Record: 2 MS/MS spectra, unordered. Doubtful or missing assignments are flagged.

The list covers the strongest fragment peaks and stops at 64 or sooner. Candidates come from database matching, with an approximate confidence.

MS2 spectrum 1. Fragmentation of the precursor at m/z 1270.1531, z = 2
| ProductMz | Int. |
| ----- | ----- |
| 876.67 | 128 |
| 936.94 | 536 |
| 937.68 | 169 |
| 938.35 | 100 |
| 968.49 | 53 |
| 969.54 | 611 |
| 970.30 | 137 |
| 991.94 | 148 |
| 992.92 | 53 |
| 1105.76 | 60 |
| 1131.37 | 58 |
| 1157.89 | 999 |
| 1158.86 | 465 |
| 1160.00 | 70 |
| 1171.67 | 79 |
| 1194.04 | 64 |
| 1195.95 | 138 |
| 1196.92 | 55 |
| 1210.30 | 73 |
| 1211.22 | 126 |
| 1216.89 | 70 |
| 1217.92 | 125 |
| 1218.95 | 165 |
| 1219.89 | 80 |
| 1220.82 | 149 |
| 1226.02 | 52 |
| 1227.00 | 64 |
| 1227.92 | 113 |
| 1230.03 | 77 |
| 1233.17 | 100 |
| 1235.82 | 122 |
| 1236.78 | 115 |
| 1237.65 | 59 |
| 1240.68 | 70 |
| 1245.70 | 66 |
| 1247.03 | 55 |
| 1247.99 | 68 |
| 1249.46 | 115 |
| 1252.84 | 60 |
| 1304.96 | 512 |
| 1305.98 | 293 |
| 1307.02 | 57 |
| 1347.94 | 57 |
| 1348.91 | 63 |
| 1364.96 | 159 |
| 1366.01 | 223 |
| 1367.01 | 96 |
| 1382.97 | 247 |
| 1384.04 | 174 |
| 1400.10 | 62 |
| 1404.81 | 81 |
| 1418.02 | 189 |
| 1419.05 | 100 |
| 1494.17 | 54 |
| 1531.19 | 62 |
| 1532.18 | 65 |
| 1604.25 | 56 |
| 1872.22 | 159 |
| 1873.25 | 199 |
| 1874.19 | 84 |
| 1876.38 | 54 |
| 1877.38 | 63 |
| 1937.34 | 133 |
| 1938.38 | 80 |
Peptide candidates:
1. LYQMQSNGSLLFPAINVNDSVTK (0.90)
PTMs: none
Chemical formula: C112H179N29O36S
Calculated monoisotopic mass: 2538.2788 Da
Identified fragments: 876.67 (y8) | 1105.76 (b10-NH3) | 1157.89 (y11) | 1158.86 (y11 13C) | 1217.92 (b11-H2O) | 1235.82 (b11) | 1236.78 (b11 13C) | 1304.96 (y12) | 1305.98 (y12 13C) | 1364.96 (b12-H2O) | 1382.97 (b12) | 1384.04 (b12 13C) | 1400.10 (y13-H2O) | 1418.02 (y13) | 1419.05 (y13 13C) | 1531.19 (y14) | 1532.18 (y14 13C)

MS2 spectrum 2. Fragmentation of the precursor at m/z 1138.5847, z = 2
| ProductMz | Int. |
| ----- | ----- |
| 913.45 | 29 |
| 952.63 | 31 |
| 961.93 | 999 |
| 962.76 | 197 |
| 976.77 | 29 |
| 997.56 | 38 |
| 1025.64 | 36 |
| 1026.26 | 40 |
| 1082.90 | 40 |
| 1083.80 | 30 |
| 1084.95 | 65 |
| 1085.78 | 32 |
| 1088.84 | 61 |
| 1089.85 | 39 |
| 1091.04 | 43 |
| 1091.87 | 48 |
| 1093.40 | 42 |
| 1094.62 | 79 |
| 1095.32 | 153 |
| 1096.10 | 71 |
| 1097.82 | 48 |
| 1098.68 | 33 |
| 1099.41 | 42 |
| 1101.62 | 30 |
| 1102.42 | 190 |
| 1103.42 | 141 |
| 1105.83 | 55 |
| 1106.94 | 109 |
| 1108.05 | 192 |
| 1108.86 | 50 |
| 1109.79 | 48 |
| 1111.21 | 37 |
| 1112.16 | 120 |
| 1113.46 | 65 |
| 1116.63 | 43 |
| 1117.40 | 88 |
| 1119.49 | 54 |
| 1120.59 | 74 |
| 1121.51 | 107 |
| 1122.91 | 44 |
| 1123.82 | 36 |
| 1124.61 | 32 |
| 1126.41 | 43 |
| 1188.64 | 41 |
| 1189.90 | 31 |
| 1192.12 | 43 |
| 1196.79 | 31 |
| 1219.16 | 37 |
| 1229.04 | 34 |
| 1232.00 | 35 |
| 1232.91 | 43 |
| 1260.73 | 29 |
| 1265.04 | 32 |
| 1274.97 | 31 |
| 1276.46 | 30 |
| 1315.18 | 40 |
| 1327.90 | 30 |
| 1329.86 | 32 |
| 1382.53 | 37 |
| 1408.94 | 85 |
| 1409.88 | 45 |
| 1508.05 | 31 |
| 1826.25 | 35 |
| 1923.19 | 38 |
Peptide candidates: unassigned

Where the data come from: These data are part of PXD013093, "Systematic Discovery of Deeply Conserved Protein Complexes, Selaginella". Organism: Selaginella moellendorffii. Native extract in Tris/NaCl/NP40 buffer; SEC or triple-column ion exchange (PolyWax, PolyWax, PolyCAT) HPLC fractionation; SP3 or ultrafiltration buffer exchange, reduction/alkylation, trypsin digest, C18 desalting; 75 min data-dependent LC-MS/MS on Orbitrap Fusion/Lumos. Enzyme used for proteolysis: trypsin. MS used: Orbitrap Fusion Lumos. MS2 resolution: low (0.5 m/z tolerance).